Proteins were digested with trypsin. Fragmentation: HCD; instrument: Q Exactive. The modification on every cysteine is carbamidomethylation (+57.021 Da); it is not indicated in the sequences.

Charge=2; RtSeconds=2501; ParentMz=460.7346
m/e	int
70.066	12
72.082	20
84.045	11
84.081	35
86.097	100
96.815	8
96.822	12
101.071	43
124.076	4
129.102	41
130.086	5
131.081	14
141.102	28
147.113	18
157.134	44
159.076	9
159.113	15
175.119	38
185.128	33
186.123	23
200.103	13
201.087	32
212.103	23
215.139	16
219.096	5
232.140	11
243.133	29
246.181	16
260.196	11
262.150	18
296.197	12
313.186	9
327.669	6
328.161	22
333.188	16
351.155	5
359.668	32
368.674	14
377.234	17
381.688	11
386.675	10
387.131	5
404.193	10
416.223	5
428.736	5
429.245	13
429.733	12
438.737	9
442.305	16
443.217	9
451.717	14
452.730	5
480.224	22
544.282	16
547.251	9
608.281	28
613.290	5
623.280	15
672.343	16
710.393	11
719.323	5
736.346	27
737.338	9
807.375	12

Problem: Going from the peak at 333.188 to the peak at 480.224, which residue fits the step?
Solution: The match is methionine (M) with oxidation: gap 147.036, residue mass 147.035.

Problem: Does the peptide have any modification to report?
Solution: Yes, the peptide has oxidation on M5.

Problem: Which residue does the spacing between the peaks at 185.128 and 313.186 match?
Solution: The step is 128.058; glutamine (Q) has residue mass 128.059 and matches it.

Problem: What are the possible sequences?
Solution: LAQQM(+15.99)ASR (confidence 99%)

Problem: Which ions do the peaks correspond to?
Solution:
175.119  y1
262.150  y2
333.188  y3
480.224  y4
608.281  y5
736.346  y6
368.674  y6++
807.375  y7
404.193  y7++
185.128  b2
313.186  b3
416.223  y4-CH4SO
544.282  y5-CH4SO
672.343  y6-CH4SO
719.323  y6-NH3
359.668  y6-H2O++
157.134  a2
428.736  parent-CH4SO++
328.161  internal AQQ
84.045  immonium Q-NH3
86.097  immonium L/I
101.071  immonium Q

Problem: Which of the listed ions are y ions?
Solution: y1, y2, y3, y4, y5, y6 and y7.

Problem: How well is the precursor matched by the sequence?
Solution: From the calculated m/z, 460.7346, an error of +0.1 ppm follows.

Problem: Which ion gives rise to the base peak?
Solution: The ion observed at m/z 86.097 is immonium L/I. It represents the immonium ion of leucine or isoleucine.